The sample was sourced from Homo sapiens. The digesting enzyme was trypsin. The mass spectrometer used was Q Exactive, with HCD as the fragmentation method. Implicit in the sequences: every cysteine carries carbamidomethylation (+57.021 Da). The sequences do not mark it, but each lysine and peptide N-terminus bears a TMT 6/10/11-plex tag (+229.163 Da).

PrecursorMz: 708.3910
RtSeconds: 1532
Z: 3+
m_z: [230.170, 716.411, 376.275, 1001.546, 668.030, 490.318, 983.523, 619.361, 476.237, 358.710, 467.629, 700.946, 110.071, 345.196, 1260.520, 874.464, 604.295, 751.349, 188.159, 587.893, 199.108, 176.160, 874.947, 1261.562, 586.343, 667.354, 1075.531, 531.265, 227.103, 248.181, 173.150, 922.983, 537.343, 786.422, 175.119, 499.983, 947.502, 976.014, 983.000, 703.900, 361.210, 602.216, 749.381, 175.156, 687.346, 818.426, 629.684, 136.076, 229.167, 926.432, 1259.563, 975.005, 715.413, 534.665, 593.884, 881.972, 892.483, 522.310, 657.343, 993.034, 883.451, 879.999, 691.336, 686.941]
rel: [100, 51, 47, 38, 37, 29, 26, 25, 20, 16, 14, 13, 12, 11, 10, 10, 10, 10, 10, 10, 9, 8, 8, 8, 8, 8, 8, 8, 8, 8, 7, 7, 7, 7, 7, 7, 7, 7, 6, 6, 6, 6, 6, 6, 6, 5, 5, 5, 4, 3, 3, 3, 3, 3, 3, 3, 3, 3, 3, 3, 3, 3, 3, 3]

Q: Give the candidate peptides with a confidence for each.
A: MDQITAQKEEDK
Assignment confidence: 0.99

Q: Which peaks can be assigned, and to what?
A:
mz,ion
376.275,y1
749.381,y4
703.900,y8²⁺
361.210,b1
476.237,b2
604.295,b3
818.426,b5
230.170,cleaved tag

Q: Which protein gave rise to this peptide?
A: Synaptopodin-2 (SYNPO2, Q9UMS6), residues 502 to 513.

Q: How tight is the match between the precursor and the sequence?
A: From the calculated m/z, 708.3922, an error of -1.7 ppm follows.

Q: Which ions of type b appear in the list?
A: b1, b2, b3 and b5.

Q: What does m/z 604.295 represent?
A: You are looking at b3 at m/z 604.295, which corresponds to the first 3 residues (MDQ), charge 1+.